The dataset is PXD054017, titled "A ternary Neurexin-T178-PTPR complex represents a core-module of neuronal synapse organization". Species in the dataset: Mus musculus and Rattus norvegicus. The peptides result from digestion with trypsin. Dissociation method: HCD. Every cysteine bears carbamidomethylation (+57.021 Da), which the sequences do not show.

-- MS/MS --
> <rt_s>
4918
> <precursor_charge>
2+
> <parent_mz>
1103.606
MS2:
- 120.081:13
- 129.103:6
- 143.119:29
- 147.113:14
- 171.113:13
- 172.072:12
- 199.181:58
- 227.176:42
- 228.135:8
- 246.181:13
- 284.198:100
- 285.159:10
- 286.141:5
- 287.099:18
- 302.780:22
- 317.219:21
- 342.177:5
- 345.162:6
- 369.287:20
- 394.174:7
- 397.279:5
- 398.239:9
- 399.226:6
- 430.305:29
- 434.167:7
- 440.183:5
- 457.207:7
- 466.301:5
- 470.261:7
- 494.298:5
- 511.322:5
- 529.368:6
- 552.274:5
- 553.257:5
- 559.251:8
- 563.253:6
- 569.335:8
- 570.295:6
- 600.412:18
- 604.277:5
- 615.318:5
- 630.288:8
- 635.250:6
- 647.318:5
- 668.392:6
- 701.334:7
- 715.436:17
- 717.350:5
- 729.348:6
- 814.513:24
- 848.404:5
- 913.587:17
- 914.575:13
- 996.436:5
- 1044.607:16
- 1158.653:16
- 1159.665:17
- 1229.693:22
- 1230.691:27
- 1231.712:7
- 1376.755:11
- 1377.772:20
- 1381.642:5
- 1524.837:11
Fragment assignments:
mz,ion
147.113,y1
246.181,y2
317.219,y3
430.305,y4
529.368,y5
600.412,y6
715.436,y7
814.513,y8
913.587,y9
1044.607,y10
1158.653,y11
1229.693,y12
1376.755,y13
227.176,b2
284.198,b3
397.279,b4
511.322,b5
129.103,y1-H2O
494.298,b5-NH3
199.181,a2
369.287,a4
143.119,int(IG-CO)
171.113,int(IG)
172.072,int(NG)
228.135,int(IN)
286.141,int(VDA)
287.099,int(NGD)
342.177,int(GING)
345.162,int(NMV)
398.239,int(IGIN)
399.226,int(DAVL)
434.167,int(NGDF)
120.081,F immonium
1159.665,y11 M+1
1230.691,y12 M+1
Putative peptide: IIGINGDFFANMVVDAVLAVK (0.99)
Mods: none
Bond coverage: 17 of 20
Protein match: T-complex protein 1 subunit alpha (Tcp1, P28480)
Protein positions: 160-180
Precursor neutral mass: 2205.197 Da